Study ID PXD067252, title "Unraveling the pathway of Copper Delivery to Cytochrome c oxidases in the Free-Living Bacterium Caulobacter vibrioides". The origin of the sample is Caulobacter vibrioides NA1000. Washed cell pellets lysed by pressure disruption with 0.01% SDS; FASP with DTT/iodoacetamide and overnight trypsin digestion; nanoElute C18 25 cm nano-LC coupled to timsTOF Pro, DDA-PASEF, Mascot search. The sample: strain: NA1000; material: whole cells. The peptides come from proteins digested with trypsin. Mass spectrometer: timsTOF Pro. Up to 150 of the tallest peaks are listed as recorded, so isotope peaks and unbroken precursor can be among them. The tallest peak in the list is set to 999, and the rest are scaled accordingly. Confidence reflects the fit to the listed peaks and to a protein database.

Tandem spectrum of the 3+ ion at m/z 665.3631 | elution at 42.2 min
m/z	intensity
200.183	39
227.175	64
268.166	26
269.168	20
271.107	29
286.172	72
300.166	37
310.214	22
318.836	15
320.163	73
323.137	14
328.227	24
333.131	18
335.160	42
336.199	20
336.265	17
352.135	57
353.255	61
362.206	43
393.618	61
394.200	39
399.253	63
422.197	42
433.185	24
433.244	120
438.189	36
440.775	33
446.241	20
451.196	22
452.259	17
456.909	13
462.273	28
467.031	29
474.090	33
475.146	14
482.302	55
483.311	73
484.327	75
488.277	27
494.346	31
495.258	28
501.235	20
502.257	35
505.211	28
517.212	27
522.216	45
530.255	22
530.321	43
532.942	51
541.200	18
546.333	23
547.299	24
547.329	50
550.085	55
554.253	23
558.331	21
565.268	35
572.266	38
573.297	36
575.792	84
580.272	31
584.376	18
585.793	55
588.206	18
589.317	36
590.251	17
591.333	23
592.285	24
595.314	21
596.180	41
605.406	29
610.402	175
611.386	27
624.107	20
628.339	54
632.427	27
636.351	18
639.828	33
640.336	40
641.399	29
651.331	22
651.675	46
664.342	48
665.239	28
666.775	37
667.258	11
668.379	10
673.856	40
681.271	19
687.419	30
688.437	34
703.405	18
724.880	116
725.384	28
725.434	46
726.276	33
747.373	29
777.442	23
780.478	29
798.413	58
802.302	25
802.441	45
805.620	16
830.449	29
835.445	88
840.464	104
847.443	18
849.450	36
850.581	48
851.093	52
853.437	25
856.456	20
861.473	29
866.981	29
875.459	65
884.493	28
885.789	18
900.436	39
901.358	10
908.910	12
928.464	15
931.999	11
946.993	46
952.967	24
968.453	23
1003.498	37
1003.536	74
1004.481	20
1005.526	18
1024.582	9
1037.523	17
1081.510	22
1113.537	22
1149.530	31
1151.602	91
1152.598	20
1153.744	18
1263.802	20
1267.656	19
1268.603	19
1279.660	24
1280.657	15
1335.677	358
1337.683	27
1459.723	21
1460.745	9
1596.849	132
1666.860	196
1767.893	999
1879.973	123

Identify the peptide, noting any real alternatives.
IITAFLGQFYDDKPIPR (very strong)

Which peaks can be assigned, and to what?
[(1767.89, "y15"), (1335.68, "y11"), (1666.86, "y14"), (610.40, "y5"), (433.24, "int. ITAF"), (724.88, "y12++"), (840.46, "y7"), (575.79, "y9++"), (1003.54, "y8"), (320.16, "int. TAF"), (875.46, "y15-H2O++"), (227.18, "b2"), (399.25, "b4"), (798.41, "y13++"), (482.30, "y4"), (725.43, "y6"), (522.22, "int. YDDK"), (502.26, "y8++"), (639.83, "y10++"), (641.40, "b6-H2O"), (725.38, "y12++ iso1"), (853.44, "b15-NH3++"), (328.23, "b3"), (546.33, "b5"), (310.21, "b3-H2O"), (446.24, "int. FLGQ"), (932.00, "y16-H2O++")]

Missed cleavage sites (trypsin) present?
None.

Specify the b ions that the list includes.
b2, b3, b4 and b5.

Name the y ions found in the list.
y4, y5, y6, y7, y8, y9, y10, y11, y12, y13, y14 and y15.

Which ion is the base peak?
The peak at m/z 1767.893 is y15: the last 15 residues (TAFLGQFYDDKPIPR), charge 1+.